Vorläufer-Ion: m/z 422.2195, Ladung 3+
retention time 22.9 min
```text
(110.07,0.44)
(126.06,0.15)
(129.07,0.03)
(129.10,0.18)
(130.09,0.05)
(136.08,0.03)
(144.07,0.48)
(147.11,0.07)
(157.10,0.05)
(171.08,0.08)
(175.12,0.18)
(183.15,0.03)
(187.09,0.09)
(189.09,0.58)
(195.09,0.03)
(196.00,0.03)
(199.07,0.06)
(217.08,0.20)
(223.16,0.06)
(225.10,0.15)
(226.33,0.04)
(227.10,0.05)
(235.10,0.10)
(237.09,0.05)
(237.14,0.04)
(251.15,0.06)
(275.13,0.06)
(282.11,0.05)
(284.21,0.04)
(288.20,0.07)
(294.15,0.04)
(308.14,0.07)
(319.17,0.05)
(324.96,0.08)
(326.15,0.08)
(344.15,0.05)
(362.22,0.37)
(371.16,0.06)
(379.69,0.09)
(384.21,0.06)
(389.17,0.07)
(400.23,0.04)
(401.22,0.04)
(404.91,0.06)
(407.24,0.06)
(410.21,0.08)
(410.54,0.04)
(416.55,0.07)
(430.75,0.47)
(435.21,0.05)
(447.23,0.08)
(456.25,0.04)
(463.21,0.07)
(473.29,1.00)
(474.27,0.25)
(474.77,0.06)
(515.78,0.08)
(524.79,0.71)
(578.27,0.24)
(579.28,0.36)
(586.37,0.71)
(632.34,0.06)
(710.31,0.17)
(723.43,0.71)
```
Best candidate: N[Deamidated]TTSHHIGQLR
Est. probability: 99%
Modifications: deamidation on N1
Molecular formula: C52H85N19O18
Taxon: Homo sapiens
Neutral mass: 1263.637 Da
Peak labels: imm(H) (110.07), y1 (175.12), a2 (189.09), b2-18 (199.07), b2 (217.08), int. HI-28 (223.16), int. SH (225.10), int. HI (251.15), int. HH (275.13), y2 (288.20), int. TSH-18 (308.14), int. TSH (326.15), y6^2+ (362.22), parent-17^3+ (416.55), y7^2+ (430.75), int. TSHH (463.21), y4 (473.29), y9-18^2+ (515.78), y9^2+ (524.79), y5 (586.37), y6 (723.43)

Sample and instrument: Origin (species): Homo sapiens. Precursor fragmentation: HCD.